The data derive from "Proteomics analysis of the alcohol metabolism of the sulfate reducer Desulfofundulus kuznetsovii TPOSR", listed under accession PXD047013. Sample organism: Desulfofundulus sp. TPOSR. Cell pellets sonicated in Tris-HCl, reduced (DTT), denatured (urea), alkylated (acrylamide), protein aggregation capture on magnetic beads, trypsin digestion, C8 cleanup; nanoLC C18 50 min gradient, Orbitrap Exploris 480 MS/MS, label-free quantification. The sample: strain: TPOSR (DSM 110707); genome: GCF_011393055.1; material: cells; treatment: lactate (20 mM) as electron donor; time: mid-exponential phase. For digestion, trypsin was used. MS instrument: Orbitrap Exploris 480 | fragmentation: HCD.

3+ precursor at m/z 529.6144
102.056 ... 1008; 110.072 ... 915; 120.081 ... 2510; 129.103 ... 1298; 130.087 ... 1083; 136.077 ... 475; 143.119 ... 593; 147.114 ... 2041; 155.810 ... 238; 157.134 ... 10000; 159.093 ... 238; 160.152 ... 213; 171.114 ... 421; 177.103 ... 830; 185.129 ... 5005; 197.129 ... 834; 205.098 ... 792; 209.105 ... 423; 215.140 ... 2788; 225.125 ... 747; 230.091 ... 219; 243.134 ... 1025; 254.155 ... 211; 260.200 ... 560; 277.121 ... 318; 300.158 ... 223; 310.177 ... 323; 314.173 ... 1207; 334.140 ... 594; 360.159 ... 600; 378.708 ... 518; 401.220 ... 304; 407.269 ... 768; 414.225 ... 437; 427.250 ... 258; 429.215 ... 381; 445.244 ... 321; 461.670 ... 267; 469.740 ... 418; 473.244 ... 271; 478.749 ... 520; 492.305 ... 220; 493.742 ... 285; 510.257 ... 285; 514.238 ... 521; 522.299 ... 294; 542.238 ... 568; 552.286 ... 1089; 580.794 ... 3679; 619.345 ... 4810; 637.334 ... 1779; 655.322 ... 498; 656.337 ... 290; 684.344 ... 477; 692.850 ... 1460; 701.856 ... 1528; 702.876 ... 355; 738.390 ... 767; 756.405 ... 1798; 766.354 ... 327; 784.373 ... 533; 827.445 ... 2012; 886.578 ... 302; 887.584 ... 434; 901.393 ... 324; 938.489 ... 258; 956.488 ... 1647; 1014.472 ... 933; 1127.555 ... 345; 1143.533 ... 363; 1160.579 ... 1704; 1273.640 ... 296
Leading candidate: ALELGFEAHPDFLK
Estimated probability: 99%
Runners-up: none close
Chemical formula: C75H111N17O21
Theoretical neutral mass: 1585.8140 Da
Explained intensity: 85%
Backbone bonds with an ion: 12 of 13
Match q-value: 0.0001
Protein match: Tetratricopeptide repeat-containing protein (SAMN02745219_00875, A0A1M6DA09)
Order not shown by the fragments: A1-L2
Peak identities: 147.114: y1, 260.200: y2, 407.269: y3, 522.299: y4, 619.345: y5, 310.177: y5^2, 756.405: y6, 378.708: y6^2, 827.445: y7, 414.225: y7^2, 956.488: y8, 478.749: y8^2, 552.286: y9^2, 1160.579: y10, 580.794: y10^2, 637.334: y11^2, 701.856: y12^2, 185.129: b2, 314.173: b3, 129.103: y1-18, 130.087: y1-17, 738.390: y6-18, 938.489: y8-18, 469.740: y8-18^2, 692.850: y12-18^2, 655.322: b12-18^2, 157.134: a2, 143.119: internal LG-28, 171.114: internal LG, 177.103: internal GF-28, 205.098: internal GF, 209.105: internal AH, 215.140: internal LE-28, 225.125: internal LE-18, 243.134: internal LE, 277.121: internal FE, 300.158: internal ELG, 334.140: internal GFE, 360.159: internal PDF, 473.244: internal PDFL, 102.056: imm(E), 110.072: imm(H), 120.081: imm(F)